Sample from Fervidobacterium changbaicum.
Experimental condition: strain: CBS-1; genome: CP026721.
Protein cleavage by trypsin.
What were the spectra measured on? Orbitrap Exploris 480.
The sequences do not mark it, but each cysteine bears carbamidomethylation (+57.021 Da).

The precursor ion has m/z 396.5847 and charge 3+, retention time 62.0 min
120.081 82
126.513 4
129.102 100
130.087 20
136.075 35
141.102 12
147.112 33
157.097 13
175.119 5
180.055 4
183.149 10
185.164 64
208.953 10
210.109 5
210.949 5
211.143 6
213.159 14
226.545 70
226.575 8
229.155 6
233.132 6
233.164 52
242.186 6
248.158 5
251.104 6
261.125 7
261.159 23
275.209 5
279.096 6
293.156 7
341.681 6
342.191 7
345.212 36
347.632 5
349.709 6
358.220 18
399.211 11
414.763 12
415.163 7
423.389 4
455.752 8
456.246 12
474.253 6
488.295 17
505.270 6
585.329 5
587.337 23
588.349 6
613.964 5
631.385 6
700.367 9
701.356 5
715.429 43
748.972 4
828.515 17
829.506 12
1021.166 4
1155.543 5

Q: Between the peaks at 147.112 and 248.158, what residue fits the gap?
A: The gap is 101.046, which matches threonine (T), residue mass 101.048.

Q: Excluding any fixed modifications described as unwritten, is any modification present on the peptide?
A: No, none to report.

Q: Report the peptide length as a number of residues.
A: Number of residues: 10.

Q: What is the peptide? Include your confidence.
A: VLFLKLEPTK (0.99)

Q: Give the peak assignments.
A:
| m/z | ion |
|---|---|
| 129.10 | y1-H2O |
| 120.08 | immonium F |
| 185.16 | a2 |
| 233.16 | internal LF-CO |
| 715.43 | y6 |
| 345.21 | y3 |
| 147.11 | y1 |
| 261.16 | internal LF |
| 587.34 | y5 |
| 130.09 | y1-NH3 |
| 358.22 | y6²⁺ |
| 828.52 | y7 |
| 488.30 | y8²⁺ |
| 213.16 | b2 |
| 414.76 | y7²⁺ |
| 456.25 | y4-H2O |
| 242.19 | internal LK |
| 349.71 | y6-NH3²⁺ |
| 474.25 | y4 |
| 248.16 | y2 |

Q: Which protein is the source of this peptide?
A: RNA 2',3'-cyclic phosphodiesterase (thpR, A0AAE5XBQ2), residues 89 to 98.

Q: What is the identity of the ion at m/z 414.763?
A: m/z 414.763 represents y7²⁺, namely the last 7 residues (LKLEPTK), charge 2+.

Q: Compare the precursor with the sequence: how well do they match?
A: We calculate m/z 396.5848, so the error is -0.2 ppm.

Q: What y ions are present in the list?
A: y1, y2, y3, y4, y5, y6, y7 and y8.